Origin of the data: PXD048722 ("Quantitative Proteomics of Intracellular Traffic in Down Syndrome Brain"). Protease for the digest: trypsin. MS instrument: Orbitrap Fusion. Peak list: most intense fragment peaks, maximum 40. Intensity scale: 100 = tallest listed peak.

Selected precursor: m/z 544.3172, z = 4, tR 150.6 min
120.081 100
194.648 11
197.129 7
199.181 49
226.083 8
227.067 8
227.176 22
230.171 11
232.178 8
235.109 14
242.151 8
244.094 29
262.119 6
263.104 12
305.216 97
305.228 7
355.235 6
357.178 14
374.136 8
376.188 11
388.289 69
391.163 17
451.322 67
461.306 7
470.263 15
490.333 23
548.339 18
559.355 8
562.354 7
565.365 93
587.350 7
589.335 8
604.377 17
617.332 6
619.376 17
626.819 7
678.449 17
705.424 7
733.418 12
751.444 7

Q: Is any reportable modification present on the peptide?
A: Yes, it carries a TMTpro tag on K9 and a TMTpro tag on K13.

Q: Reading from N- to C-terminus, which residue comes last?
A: That is lysine (K).

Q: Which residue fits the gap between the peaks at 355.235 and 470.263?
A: Here the gap is 115.028, a match for aspartate (D) with its residue mass of 115.027.

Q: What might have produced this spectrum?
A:
  LLQDFFNGK(tmtpro)ELNK(tmtpro) | 99%

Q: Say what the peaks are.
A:
  120.081 imm F
  199.181 a2
  227.176 b2
  235.109 int(DF-28)
  242.151 int(LQ)
  244.094 int(QD)
  262.119 int(FN)
  263.104 int(DF)
  305.216 tag ion
  355.235 b3
  357.178 int(LQD)
  391.163 int(QDF)
  451.322 y1
  470.263 b4
  490.333 int(GK(tmtpro))
  548.339 y2-17
  562.354 int(K(tmtpro)E)
  565.365 y2
  589.335 a5
  604.377 int(NGK(tmtpro))
  617.332 b5
  619.376 int(GK(tmtpro)E)
  678.449 y3
  733.418 int(NGK(tmtpro)E)
  751.444 int(FNGK(tmtpro))

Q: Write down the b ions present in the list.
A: b2, b3, b4 and b5.